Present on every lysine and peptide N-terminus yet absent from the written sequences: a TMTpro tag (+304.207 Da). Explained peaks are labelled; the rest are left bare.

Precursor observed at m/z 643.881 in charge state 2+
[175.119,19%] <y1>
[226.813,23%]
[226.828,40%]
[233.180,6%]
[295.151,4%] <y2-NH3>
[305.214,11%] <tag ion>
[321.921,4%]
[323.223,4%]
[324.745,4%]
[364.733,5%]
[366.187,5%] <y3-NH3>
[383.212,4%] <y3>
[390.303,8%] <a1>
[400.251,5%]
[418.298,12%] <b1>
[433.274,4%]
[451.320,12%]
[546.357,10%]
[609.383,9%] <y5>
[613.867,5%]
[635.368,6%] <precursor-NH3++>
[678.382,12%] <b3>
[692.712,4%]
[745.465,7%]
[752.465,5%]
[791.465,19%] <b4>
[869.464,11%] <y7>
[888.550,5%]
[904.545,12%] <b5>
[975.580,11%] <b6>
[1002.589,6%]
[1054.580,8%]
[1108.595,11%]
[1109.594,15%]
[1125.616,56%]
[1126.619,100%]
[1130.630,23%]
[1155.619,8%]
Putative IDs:
* IMELIAHR [0.99]
PTMs: only the fixed ones; Elemental formula: C51[13C]7H100N14[15N]2O14S; Monoisotopic mass: 1285.7501 Da; Neutral mass: 1285.747 Da

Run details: Peptides were produced with trypsin as the protease. Instrument | Orbitrap Fusion Lumos.